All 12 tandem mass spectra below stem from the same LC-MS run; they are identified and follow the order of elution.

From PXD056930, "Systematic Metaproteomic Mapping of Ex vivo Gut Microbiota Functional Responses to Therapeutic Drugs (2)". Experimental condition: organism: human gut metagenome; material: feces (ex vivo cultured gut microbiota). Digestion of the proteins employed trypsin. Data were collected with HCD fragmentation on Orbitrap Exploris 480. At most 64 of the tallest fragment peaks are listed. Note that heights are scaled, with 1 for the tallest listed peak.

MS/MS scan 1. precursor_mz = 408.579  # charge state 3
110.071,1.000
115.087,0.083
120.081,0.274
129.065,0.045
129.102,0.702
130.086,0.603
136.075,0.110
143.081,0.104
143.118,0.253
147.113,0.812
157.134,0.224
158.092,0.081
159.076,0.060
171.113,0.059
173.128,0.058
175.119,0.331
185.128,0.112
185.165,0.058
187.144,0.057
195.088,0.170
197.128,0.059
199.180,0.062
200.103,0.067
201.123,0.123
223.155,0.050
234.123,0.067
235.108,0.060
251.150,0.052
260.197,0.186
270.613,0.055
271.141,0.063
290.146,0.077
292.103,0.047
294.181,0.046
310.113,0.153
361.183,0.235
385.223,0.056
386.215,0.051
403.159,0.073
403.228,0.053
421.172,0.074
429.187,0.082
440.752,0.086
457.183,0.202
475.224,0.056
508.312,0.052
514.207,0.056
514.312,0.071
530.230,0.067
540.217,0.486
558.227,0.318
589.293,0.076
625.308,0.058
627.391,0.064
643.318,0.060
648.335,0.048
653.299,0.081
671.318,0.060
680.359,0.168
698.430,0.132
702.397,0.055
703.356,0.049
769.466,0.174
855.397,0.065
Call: LAAAQAAIKNPR (high)
Cleavages seen: 7 of 11
Measured neutral mass: 1222.715 Da
Labelled peaks: 175.119 y1; 386.215 y3; 514.312 y4; 627.391 y5; 698.430 y6; 769.466 y7; 185.128 b2; 158.092 y1-NH3; 440.752 y8-NH3++; 157.134 a2

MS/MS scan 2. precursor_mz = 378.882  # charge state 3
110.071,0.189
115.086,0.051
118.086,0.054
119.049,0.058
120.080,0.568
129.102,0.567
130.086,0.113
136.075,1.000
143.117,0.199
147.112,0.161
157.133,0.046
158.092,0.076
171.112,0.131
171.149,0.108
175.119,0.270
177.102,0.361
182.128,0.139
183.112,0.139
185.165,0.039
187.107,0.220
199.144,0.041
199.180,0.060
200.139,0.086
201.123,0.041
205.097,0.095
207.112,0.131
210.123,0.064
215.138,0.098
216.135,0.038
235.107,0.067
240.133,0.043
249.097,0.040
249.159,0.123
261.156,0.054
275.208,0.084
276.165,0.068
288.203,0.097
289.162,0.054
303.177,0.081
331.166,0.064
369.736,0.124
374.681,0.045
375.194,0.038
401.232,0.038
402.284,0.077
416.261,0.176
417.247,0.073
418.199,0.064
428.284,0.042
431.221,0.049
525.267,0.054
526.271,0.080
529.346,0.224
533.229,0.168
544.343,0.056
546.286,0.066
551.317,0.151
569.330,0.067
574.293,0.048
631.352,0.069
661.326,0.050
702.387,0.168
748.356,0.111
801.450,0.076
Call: YAVVANDVRK (very high)
Cleavages seen: 6 of 9
Measured neutral mass: 1133.624 Da
Labelled peaks: 147.112 y1; 402.284 y3; 631.352 y5; 702.387 y6; 801.450 y7; 401.232 y7++; 235.107 b2; 129.102 y1-H2O; 130.086 y1-NH3; 207.112 a2; 136.075 immonium Y

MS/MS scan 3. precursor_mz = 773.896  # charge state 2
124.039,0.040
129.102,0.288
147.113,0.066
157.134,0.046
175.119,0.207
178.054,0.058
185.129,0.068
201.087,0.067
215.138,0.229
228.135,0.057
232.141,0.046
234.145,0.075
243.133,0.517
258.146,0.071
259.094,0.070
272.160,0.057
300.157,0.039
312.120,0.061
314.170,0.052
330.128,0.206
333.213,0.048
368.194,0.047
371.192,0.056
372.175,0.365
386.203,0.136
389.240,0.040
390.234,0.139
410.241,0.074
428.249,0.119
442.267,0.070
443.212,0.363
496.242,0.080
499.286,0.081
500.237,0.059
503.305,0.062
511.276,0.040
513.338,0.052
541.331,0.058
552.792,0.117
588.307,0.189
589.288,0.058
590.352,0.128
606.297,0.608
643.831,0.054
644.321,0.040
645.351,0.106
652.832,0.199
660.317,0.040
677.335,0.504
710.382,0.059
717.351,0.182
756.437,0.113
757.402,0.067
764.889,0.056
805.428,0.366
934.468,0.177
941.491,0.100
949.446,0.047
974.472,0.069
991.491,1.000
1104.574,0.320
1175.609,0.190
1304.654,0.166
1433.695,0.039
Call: IEEALGEKAPYNGR (very high)
Cleavages seen: 11 of 13
Measured neutral mass: 1545.777 Da
Labelled peaks: 175.119 y1; 232.141 y2; 606.297 y5; 677.335 y6; 805.428 y7; 934.468 y8; 991.491 y9; 1104.574 y10; 552.792 y10++; 1175.609 y11; 588.307 y11++; 1304.654 y12; 652.832 y12++; 1433.695 y13; 717.351 y13++; 243.133 b2; 372.175 b3; 443.212 b4; 941.491 b9; 974.472 y9-NH3; 643.831 y12-H2O++; 644.321 y12-NH3++; 215.138 a2; 764.889 p-H2O++; 157.134 int(AL-CO); 185.129 int(AL); 201.087 int(EA); 258.146 int(EK); 259.094 int(EE); 300.157 int(LGE); 312.120 int(EEA-H2O); 314.170 int(EAL); 330.128 int(EEA); 371.192 int(EALG); 386.203 int(GEKA); 428.249 int(LGEK)

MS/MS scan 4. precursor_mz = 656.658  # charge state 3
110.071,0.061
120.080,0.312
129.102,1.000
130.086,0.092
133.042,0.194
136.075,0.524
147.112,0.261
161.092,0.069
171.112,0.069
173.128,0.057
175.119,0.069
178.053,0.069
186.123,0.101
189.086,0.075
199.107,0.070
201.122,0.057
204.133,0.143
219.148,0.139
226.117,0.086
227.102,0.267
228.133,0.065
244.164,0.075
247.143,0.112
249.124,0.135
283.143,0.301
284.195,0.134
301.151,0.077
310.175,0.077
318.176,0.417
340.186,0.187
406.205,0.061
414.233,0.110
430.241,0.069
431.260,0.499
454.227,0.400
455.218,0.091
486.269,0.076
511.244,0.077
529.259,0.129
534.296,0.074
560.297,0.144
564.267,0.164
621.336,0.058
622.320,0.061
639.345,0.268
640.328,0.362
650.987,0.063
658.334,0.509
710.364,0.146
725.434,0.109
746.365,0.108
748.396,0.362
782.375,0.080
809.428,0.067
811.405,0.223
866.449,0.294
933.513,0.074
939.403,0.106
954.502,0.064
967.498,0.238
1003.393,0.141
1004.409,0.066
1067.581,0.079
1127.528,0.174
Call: EFKVEC[+57.0215]NQGKPQVNYK (high)
Cleavages seen: 5 of 15
Measured neutral mass: 1966.952 Da
Labelled peaks: 147.112 y1; 310.175 y2; 748.396 y6; 933.513 y8; 782.375 y13++; 129.102 y1-H2O; 130.086 y1-NH3; 406.205 y3-H2O; 486.269 b4-H2O; 249.124 a2; 650.987 p-NH3+++; 120.080 immonium F; 133.042 immonium C(cam); 136.075 immonium Y

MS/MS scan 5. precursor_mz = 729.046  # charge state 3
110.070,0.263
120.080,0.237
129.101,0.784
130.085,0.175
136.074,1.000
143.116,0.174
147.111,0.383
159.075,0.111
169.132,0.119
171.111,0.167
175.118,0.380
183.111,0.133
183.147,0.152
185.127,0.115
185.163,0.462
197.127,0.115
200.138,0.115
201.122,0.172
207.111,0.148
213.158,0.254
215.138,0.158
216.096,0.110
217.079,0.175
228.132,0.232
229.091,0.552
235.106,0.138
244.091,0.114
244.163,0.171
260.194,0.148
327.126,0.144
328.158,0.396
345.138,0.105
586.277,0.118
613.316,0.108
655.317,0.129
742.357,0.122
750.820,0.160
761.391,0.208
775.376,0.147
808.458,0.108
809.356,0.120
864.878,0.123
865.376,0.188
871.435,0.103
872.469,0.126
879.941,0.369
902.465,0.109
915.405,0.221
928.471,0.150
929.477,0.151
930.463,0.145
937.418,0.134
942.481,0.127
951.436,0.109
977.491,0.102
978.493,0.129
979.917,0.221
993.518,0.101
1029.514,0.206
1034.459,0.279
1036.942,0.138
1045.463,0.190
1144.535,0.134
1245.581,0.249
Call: NNVVPIGPLHVTSDEPGHFR (high)
Cleavages seen: 8 of 19
Measured neutral mass: 2184.116 Da
Labelled peaks: 175.118 y1; 613.316 y5; 742.357 y6; 1045.463 y9; 1144.535 y10; 879.941 y16++; 929.477 y17++; 229.091 b2; 328.158 b3; 871.435 y16-NH3++; 110.070 immonium H; 120.080 immonium F

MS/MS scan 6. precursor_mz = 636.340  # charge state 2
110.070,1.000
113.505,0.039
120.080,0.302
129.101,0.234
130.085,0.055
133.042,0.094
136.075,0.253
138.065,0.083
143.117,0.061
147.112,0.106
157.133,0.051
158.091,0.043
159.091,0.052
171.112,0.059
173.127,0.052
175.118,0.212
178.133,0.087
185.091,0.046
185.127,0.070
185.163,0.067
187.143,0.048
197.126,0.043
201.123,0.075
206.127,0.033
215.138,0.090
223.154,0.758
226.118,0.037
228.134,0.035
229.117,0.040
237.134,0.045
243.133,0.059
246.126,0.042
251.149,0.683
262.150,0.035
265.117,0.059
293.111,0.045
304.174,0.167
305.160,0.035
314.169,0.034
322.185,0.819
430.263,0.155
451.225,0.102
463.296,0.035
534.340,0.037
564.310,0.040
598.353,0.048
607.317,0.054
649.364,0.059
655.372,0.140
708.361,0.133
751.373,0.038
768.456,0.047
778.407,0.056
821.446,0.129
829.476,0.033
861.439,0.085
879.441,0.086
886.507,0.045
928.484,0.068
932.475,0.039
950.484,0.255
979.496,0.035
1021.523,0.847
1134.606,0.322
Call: HLAEITGIDFR (very high)
Cleavages seen: 8 of 10
Measured neutral mass: 1270.665 Da
Labelled peaks: 175.118 y1; 607.317 y5; 708.361 y6; 821.446 y7; 1021.523 y9; 1134.606 y10; 251.149 b2; 322.185 b3; 451.225 b4; 564.310 b5; 950.484 b9; 158.091 y1-NH3; 305.160 y2-NH3; 304.174 b3-H2O; 932.475 b9-H2O; 223.154 a2; 143.117 int(GI-CO); 157.133 int(LA-CO); 171.112 int(GI); 185.127 int(LA); 187.143 int(IT-CO); 197.126 int(IT-H2O); 201.123 int(ID-CO); 215.138 int(IT); 229.117 int(ID); 243.133 int(EI); 314.169 int(LAE); 110.070 immonium H; 120.080 immonium F

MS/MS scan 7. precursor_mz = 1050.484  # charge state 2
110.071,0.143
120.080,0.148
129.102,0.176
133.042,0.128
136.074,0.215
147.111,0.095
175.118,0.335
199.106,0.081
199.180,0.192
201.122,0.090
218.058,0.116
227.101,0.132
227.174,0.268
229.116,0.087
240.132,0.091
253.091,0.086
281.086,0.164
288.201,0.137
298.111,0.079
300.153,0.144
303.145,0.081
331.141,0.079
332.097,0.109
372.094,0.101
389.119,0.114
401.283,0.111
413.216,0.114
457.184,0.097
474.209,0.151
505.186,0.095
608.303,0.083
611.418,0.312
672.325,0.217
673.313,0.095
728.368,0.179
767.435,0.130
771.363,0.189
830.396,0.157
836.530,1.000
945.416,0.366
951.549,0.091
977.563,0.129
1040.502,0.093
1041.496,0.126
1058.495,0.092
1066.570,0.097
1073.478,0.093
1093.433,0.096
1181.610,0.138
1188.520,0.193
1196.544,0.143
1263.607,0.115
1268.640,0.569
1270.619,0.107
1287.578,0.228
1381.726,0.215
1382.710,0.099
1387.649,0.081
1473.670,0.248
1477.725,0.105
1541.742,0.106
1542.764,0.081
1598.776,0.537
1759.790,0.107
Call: GNC[+57.0215]GIGC[+57.0215]ISDDDPQPLLLR (high)
Cleavages seen: 14 of 18
Measured neutral mass: 2098.953 Da
Labelled peaks: 175.118 y1; 288.201 y2; 401.283 y3; 611.418 y5; 836.530 y7; 951.549 y8; 1066.570 y9; 1181.610 y10; 1268.640 y11; 1381.726 y12; 1541.742 y13; 1598.776 y14; 332.097 b3; 389.119 b4; 372.094 b4-NH3; 1041.496 p-H2O++; 331.141 int(C[+57.0215]GI); 133.042 immonium C(cam)

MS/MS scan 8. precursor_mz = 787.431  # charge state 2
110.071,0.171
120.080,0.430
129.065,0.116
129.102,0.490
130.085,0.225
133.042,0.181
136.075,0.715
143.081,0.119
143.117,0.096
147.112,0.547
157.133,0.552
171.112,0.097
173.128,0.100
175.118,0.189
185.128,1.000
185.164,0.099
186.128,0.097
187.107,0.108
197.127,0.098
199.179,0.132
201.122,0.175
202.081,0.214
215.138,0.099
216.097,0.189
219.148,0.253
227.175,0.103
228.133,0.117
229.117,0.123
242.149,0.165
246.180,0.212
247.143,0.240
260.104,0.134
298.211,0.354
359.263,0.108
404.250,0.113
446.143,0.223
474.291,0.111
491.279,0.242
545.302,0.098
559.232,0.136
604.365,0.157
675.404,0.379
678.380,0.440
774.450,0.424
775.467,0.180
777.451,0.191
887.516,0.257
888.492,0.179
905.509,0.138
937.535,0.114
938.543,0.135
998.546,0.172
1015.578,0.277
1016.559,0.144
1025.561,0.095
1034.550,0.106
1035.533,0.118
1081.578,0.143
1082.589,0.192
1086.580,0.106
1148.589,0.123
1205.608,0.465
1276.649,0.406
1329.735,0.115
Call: ALIAGNEQVGFDLVK (very high)
Cleavages seen: 12 of 14
Measured neutral mass: 1572.847 Da
Labelled peaks: 147.112 y1; 246.180 y2; 359.263 y3; 474.291 y4; 678.380 y6; 777.451 y7; 905.509 y8; 1034.550 y9; 1148.589 y10; 1205.608 y11; 1276.649 y12; 185.128 b2; 298.211 b3; 129.102 y1-H2O; 130.085 y1-NH3; 157.133 a2; 129.065 int(AG); 199.179 int(LI-CO); 201.122 int(DL-CO); 227.175 int(LI); 228.133 int(QV); 229.117 int(DL); 242.149 int(IAG); 120.080 immonium F
Probable second peptide in the scan: NSEDLIAATSDC[+57.0215]GSYVALSSAVK/3 at m/z 786.71, with 202.081 b2; 404.250 y4; 491.279 y5; 559.232 b5; 604.365 y6; 675.404 y7; 937.535 y9; 1081.578 y11

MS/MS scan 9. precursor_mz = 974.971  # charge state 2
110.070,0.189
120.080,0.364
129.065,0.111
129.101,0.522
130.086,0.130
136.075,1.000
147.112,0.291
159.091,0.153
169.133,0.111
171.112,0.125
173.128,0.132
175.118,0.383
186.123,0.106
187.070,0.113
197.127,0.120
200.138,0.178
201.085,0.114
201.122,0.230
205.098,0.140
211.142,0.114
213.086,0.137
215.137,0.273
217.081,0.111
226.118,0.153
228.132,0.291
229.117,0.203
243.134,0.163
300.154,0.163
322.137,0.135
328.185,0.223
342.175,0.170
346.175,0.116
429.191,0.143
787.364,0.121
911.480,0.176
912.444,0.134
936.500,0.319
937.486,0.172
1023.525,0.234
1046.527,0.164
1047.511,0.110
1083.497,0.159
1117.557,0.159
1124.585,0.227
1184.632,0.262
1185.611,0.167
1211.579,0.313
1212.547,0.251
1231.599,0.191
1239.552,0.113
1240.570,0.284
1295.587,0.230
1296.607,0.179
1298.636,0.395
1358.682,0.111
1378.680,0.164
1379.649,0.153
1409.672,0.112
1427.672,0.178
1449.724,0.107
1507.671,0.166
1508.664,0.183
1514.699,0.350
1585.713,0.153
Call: LSYASESSTSPWTTYLR (very high)
Cleavages seen: 8 of 16
Measured neutral mass: 1947.927 Da
Labelled peaks: 175.118 y1; 936.500 y7; 1023.525 y8; 1124.585 y9; 1298.636 y11; 1427.672 y12; 1514.699 y13; 201.122 b2; 1409.672 y12-H2O; 346.175 b3-H2O; 173.128 a2; 322.137 int(SYA); 136.075 immonium Y; 159.091 immonium W

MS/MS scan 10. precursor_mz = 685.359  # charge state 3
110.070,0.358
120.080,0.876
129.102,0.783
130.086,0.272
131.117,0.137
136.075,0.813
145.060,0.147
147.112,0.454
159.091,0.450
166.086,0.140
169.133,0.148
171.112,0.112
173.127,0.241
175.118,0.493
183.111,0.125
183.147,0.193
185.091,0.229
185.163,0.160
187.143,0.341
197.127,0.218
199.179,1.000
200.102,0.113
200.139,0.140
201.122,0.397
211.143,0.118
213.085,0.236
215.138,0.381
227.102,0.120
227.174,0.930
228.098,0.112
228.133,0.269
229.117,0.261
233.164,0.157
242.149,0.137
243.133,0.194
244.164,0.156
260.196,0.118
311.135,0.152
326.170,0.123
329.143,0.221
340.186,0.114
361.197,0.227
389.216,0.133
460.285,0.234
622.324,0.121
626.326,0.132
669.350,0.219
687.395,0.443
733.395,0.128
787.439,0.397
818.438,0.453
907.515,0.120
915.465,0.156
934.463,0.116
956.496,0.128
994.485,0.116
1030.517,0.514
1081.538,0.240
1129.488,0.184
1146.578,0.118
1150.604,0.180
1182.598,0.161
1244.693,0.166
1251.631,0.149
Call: SGTTLETLTNESFVKDALK (high)
Cleavages seen: 7 of 18
Measured neutral mass: 2053.055 Da
Labelled peaks: 147.112 y1; 260.196 y2; 907.515 y8; 1150.604 y10; 626.326 y11++; 733.395 y13++; 145.060 b2; 129.102 y1-H2O; 130.086 y1-NH3; 228.098 b3-H2O; 329.143 b4-H2O; 120.080 immonium F

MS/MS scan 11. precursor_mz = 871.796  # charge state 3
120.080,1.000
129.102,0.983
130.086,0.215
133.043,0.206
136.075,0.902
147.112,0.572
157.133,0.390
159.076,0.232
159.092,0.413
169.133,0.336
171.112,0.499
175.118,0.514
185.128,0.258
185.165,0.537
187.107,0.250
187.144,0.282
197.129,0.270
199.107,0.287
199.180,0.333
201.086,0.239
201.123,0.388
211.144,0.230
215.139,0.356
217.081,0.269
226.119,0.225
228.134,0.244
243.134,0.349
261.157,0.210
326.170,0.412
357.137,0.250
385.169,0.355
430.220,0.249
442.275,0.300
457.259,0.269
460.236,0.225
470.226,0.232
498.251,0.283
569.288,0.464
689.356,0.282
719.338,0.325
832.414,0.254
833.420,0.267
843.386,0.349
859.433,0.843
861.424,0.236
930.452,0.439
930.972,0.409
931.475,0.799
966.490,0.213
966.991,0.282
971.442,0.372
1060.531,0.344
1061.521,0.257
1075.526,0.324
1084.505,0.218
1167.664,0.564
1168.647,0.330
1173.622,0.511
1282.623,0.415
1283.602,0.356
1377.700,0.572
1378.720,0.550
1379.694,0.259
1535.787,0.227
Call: AIPTGEIAPVEGTPFDFTEAKPIGR (high)
Cleavages seen: 8 of 24
Measured neutral mass: 2612.366 Da
Labelled peaks: 175.118 y1; 442.275 y4; 1377.700 y12; 689.356 y12++; 1535.787 y14; 930.972 y17++; 966.490 y18++; 185.128 b2; 569.288 b6; 157.133 a2; 120.080 immonium F; 931.475 y17++ isotope; 966.991 y18++ isotope

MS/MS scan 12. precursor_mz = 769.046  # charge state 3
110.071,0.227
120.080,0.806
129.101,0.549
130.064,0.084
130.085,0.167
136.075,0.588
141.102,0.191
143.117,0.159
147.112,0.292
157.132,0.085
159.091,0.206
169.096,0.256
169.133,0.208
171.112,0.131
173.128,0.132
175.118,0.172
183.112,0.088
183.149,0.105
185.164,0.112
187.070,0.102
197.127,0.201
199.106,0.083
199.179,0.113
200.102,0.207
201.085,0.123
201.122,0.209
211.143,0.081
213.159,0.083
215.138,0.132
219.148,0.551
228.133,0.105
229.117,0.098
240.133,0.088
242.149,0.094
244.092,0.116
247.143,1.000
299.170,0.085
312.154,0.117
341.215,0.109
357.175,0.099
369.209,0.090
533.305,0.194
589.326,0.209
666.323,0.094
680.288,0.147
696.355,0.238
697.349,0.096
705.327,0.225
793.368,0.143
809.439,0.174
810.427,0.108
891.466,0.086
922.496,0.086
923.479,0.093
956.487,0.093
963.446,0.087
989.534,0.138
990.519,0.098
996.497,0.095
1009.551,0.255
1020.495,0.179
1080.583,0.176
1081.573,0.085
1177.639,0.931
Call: AQVASISAADEEIGGLIADAM[+15.9949]EK (high)
Cleavages seen: 6 of 22
Measured neutral mass: 2304.116 Da
Labelled peaks: 147.112 y1; 680.288 y6; 793.368 y7; 1020.495 y10; 200.102 b2; 299.170 b3; 129.101 y1-H2O; 130.085 y1-NH3